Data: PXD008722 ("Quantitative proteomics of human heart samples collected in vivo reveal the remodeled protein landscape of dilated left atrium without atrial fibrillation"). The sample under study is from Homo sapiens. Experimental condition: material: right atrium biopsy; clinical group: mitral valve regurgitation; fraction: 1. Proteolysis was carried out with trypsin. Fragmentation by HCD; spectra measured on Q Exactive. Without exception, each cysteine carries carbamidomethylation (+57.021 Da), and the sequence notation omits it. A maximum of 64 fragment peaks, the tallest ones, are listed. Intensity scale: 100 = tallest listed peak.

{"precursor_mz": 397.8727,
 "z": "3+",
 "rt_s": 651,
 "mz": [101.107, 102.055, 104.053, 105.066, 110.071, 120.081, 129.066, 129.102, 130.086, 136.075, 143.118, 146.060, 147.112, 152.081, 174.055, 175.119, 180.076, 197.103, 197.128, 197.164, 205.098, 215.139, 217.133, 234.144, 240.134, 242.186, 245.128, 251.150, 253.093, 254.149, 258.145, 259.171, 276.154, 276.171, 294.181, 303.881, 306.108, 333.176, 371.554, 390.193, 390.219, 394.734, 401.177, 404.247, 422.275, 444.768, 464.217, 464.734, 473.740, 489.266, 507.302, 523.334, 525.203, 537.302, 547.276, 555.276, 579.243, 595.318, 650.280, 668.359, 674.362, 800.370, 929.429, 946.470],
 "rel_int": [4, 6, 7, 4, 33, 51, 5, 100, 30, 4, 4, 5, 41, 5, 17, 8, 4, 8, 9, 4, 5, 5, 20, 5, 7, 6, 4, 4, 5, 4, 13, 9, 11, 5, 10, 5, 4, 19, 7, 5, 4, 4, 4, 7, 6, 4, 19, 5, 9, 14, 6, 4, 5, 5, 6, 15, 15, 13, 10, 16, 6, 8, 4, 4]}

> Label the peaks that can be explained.
147.112: y1 +K | 276.154: y2 +E | 333.176: y3 +G | 464.217: y4 +M | 579.243: y5 +D | 650.280: y6 +A | 242.186: b2 +LK | 129.102: y1-H2O | 130.086: y1-NH3 | 258.145: y2-H2O | 101.107: imm(K) | 102.055: imm(E) | 104.053: imm(M)

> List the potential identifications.
LKATQADMGEK [99%]

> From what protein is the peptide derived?
FYVE and coiled-coil domain-containing protein 1 (FYCO1, Q9BQS8), residues 1049 to 1059.

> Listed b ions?
b2.

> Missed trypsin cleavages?
Number missed: 1, directly after K2.